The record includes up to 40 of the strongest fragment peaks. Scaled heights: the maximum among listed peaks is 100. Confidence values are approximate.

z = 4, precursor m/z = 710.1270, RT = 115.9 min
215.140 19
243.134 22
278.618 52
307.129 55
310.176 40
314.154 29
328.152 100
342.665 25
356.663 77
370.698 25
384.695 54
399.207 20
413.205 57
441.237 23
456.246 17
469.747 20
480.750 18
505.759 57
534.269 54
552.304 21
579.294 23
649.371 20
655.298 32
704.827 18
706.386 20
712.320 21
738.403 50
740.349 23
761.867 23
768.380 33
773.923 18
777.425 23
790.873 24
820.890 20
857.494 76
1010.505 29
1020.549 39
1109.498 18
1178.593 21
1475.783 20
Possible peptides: {"HVLGLEGANSAELAPETKYPIIDIMR": "fairly high"}
Precursor mass error: -0.1 ppm | Share of listed intensity explained: 36% | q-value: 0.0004 | Taxon: Streptococcus pneumoniae | Neutral mass: 2836.479 Da | Residues the ladder does not order: H1-E6, N9-E12, P15-K18, P20-I22, D23-R26
Matched peaks: 328.15 [internal PET], 456.25 [internal PETK], 480.75 [b10-H2O^2], 534.27 [y4], 649.37 [b6], 706.39 [b7], 738.40 [y12^2], 773.92 [y13^2], 777.43 [b8], 857.49 [y7], 1020.55 [y8], 1178.59 [b12], 1475.78 [y12]

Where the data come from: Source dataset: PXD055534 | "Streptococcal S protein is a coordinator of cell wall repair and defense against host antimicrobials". The biological material was derived from Streptococcus pneumoniae D39. Sample conditions: strain: D39; material: cell lysate; medium: C+Y medium; time: exponential phase (OD600 0.2); extract: GFP-Trap pull-down. The protein sample was treated with trypsin for digestion. Mass spectrometer used: Orbitrap Exploris 480.